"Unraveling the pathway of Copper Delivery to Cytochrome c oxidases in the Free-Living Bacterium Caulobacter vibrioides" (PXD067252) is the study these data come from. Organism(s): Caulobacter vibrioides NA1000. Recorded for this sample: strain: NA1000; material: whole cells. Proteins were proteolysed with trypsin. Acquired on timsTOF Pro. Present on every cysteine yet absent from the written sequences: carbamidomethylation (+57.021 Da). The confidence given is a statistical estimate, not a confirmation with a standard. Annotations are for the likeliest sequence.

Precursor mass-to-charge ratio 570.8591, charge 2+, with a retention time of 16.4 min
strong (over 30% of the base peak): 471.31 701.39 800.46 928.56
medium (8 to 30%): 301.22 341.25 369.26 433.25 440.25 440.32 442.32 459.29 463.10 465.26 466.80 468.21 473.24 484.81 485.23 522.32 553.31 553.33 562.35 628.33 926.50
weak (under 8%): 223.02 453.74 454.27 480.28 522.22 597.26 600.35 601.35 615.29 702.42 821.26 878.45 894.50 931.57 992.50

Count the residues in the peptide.
10 residues long.

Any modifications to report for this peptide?
Negative.

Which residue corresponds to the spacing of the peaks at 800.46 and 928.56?
The gap amounts to 128.10; the matching residue is lysine (K) at residue mass 128.09.

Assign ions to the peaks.
m/z 701.39: y6
m/z 800.46: y7
m/z 928.56: y8
m/z 471.31: y4
m/z 440.32: b4
m/z 562.35: parent-NH3++
m/z 341.25: b3
m/z 600.35: y5

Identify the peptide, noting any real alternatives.
VLKVTEPAKR
How sure: 99%

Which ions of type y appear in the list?
y4, y5, y6, y7 and y8.

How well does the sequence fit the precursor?
The calculated value is m/z 570.8586, and the resulting error is +0.9 ppm.